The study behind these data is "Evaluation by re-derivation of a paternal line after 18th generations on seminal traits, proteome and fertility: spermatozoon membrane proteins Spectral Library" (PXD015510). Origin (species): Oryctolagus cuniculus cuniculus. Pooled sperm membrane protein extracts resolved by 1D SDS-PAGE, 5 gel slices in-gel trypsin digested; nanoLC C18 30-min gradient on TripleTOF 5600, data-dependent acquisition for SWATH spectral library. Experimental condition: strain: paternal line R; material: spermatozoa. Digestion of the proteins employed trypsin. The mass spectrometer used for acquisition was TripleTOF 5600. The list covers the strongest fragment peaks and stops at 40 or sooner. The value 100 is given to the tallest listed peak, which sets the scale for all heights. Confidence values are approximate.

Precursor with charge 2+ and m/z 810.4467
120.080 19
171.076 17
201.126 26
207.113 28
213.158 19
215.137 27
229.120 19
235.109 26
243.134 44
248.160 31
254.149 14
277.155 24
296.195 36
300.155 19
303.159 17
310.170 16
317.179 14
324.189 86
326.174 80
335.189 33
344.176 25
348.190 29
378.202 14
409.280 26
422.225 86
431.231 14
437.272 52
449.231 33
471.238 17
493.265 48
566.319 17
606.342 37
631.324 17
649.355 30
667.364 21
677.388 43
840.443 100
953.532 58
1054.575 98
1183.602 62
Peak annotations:
207.113  b2-18
213.158  int. LV
215.137  int. TL
235.109  int. YA
243.134  int. LE
248.160  y2
277.155  int. LY
296.195  a3
317.179  y3-18
324.189  b3
335.189  y3
348.190  int. LYA
378.202  int. TLY
409.280  a4
422.225  y4
437.272  b4
493.265  y5
566.319  b5
606.342  y6
649.355  b6-18
667.364  b6
677.388  y7
840.443  y8
953.532  y9
1054.575  y10
1183.602  y11
Candidates:
#1 (-17.03)-QLVLETLYALASSTK, probability 99%
Modifications: cyclisation to pyroglutamate on the N-terminus
Precursor mass error: -1.8 ppm
Backbone bonds with an ion: 11 of 14
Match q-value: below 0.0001
Residues whose order the peaks leave open: Q1-V3, T14-K15